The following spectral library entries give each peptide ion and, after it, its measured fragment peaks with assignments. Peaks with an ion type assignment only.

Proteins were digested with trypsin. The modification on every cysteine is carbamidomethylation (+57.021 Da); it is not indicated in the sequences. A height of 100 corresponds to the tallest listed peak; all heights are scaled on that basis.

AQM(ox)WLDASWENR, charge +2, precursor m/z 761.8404
175.118 13 y1
200.102 68 b2
289.161 26 y2
306.127 19 int. M(ox)W-28
334.121 18 int. M(ox)W
347.137 22 b3
604.281 15 y4
691.313 24 y5
877.380 100 y7
990.461 85 y8
1176.536 96 y9
1259.577 23 y10-64
1323.575 16 y10
Posterior probability: 99%